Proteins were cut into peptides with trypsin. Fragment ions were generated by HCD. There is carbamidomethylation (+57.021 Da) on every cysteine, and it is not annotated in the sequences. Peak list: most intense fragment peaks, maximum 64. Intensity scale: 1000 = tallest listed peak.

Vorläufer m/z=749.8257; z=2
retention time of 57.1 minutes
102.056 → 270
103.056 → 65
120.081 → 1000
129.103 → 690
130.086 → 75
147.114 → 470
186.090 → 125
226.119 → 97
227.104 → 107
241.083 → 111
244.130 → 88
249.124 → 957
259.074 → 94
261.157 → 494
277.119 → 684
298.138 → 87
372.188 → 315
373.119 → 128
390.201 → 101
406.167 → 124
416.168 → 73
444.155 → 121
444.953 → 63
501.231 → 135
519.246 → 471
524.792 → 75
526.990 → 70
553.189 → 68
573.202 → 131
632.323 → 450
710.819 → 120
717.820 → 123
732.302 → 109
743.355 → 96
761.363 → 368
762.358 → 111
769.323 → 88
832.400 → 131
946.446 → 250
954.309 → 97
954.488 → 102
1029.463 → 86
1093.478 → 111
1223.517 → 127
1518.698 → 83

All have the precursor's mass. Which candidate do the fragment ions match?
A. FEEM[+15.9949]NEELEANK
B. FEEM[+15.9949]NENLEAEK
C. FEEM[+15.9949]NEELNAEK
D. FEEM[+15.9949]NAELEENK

Option D.

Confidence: 0.99
Ion assignments: 102.056: immonium E | 120.081: immonium F | 129.103: y(1)-H2O | 130.086: y(1)-NH3 | 147.114: y(1) | 244.130: y(2)-NH3 | 249.124: a(2) | 261.157: y(2) | 277.119: b(2) | 372.188: y(3)-H2O | 390.201: y(3) | 406.167: b(3) | 501.231: y(4)-H2O | 519.246: y(4) | 553.189: b(4) | 632.323: y(5) | 717.820: p-CH4SO++ | 743.355: y(6)-H2O | 761.363: y(6) | 832.400: y(7) | 946.446: y(8) | 1093.478: y(9)